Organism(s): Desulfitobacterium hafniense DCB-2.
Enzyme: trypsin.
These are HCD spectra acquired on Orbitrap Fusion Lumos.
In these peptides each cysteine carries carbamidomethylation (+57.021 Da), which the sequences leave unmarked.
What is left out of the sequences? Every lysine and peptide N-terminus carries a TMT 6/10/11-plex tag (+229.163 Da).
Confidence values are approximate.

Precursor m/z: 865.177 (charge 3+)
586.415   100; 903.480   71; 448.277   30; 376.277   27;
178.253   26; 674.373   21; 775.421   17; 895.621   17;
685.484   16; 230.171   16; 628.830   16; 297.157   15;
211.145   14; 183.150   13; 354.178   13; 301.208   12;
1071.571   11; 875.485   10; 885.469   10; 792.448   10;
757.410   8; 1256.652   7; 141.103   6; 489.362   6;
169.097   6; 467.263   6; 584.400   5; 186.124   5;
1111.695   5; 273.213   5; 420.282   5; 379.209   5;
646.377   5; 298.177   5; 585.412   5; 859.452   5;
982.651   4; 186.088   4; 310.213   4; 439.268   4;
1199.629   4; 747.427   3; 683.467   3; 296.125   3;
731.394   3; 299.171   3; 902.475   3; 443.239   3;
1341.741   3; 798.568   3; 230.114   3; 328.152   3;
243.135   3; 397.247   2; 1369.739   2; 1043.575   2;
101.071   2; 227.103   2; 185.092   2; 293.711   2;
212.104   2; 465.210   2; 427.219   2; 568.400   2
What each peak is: 376.277: y1 +K; 489.362: y2 +I; 586.415: y3 +P; 293.711: y3^2+; 685.484: y4 +V; 798.568: y5 +I; 895.621: y6 +P; 982.651: y7 +S; 1111.695: y8 +E; 301.208: b1 +A; 448.277: b2 +F; 674.373: b4 +PE; 775.421: b5 +T; 903.480: b6 +Q; 1071.571: b8 +PA; 1199.629: b9 +Q; 1256.652: b10 +G; 1369.739: b11 +L; 568.400: y3-18; 757.410: b5-18; 885.469: b6-18; 273.213: a1; 420.282: a2; 646.377: a4; 747.427: a5; 875.485: a6; 1043.575: a8; 1341.741: a11; 141.103: internal PA-28; 169.097: internal PA; 183.150: internal PI-28; 185.092: internal SP; 186.088: internal QG; 211.145: internal PI; 212.104: internal TQ-18; 227.103: internal PE; 230.114: internal TQ; 243.135: internal IE; 297.157: internal QPA; 298.177: internal SPI; 299.171: internal QGL; 310.213: internal PIV; 328.152: internal PET; 354.178: internal PAQG; 397.247: internal SPIV; 427.219: internal IESP; 467.263: internal PAQGL; 101.071: immonium Q; 230.171: tag ion
Proposed sequence: AFPETQPAQGLIESPIVPIK
Estimated probability: 99%
Competing matches: none found
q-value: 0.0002; From protein: Probable D-serine dehydratase (dsdA, Q24WR0); Location: 66-85; Organism: Desulfitobacterium hafniense